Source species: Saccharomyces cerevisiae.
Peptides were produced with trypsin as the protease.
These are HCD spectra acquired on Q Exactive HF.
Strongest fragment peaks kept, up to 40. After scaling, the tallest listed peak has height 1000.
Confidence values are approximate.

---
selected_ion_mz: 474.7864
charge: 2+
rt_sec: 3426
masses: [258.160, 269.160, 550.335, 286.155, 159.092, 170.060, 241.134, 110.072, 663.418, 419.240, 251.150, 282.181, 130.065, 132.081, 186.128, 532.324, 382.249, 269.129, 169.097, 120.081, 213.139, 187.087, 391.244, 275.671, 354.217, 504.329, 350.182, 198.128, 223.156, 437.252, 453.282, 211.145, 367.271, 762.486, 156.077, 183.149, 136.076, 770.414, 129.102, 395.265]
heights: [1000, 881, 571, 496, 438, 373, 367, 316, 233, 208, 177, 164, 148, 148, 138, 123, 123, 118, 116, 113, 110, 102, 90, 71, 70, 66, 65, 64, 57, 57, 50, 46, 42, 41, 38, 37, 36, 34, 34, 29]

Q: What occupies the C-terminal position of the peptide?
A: L/I, leucine or isoleucine.

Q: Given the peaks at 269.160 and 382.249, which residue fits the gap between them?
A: Subtraction gives 113.089, which matches the residue mass of leucine or isoleucine (L/I) (113.084).

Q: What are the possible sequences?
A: WVIPAIHL
P(correct): 99%
Runners-up: none close

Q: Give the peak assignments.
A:
m/z 110.072: imm. H
m/z 159.092: imm. W
m/z 169.097: int. PA
m/z 183.149: int. IP-CO
m/z 211.145: int. IP
m/z 251.150: y(2)-H2O
m/z 258.160: a(2)
m/z 269.160: y(2)
m/z 275.671: y(5)++
m/z 282.181: int. IPA
m/z 286.155: b(2)
m/z 382.249: y(3)
m/z 395.265: int. IPAI
m/z 419.240: int. PAIH
m/z 453.282: y(4)
m/z 550.335: y(5)
m/z 663.418: y(6)
m/z 762.486: y(7)

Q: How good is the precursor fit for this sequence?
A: The deviation from the calculated m/z of 474.7869 is -1.1 ppm.

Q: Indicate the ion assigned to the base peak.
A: m/z 258.160 is labelled a(2), which refers to the first 2 residues (WV), charge 1+, minus CO.